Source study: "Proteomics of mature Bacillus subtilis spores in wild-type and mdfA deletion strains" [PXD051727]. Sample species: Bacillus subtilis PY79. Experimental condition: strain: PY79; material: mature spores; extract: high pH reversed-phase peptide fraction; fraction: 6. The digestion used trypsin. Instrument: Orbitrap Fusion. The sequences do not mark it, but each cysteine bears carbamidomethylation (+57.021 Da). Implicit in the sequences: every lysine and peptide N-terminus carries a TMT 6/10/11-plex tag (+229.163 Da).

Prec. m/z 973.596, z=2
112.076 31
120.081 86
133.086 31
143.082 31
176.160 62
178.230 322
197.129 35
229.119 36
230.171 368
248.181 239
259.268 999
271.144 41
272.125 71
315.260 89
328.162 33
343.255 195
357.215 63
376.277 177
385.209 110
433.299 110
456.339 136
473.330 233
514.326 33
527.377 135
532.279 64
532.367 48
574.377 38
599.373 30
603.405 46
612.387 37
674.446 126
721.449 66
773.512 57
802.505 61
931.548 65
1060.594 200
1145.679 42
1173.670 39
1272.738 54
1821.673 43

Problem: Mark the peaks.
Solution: 120.081 [Imm-F], 230.171 [tag ion], 315.260 [a1], 343.255 [b1], 376.277 [y1], 433.299 [y2], 456.339 [b2], 527.377 [b3], 532.367 [y3], 603.405 [y4], 674.446 [b4], 773.512 [y6], 802.505 [b5], 931.548 [b6], 1060.594 [b7], 1145.679 [a8], 1173.670 [b8], 1272.738 [b9]

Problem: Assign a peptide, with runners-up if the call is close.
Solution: LIAFQEEIVAAVGK
Confidence in the match: highly likely

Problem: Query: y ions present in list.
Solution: y1, y2, y3, y4 and y6.